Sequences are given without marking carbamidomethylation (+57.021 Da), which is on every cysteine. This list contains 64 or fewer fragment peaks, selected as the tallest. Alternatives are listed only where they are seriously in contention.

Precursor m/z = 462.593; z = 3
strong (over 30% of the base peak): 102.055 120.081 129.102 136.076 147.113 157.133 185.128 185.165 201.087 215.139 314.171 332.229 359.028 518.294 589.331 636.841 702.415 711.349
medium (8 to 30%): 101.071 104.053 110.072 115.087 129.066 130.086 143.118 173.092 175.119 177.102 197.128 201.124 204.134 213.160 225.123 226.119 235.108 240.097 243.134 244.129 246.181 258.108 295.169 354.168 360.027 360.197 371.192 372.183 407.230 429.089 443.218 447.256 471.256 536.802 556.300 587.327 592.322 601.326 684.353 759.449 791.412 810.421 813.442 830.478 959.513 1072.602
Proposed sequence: LAELEQLAADKGK
Confidence: secure, 99%
Formula: C60H104N16O21 | Theoretical neutral mass: 1384.7562 Da | Explained intensity: 61% | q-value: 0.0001
Fragment matches:
mz,ion
147.113,y1
204.134,y2
332.229,y3
447.256,y4
518.294,y5
589.331,y6
295.169,y6(2+)
702.415,y7
830.478,y8
959.513,y9
1072.602,y10
536.802,y10(2+)
601.326,y11(2+)
636.841,y12(2+)
185.128,b2
314.171,b3
556.300,b5
684.353,b6
129.102,y1-18
130.086,y1-17
813.442,y8-17
407.230,y8-17(2+)
471.256,y9-18(2+)
592.322,y11-18(2+)
157.133,a2
173.092,int AE-28
201.087,int AE
215.139,int EL-28
225.123,int EL-18
240.097,int EQ-18
243.134,int EL
244.129,int DK
258.108,int EQ
371.192,int LEQ
101.071,imm(Q)
102.055,imm(E)

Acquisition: The sample was sourced from Giardia lamblia ATCC 50803. Sample details: material: trophozoite cells; medium: TYI-S-33; strain: WB-C6; genotype: parental, metronidazole sensitive. Digest: trypsin. Instrument used: Q Exactive Plus. Fragmentation used: HCD.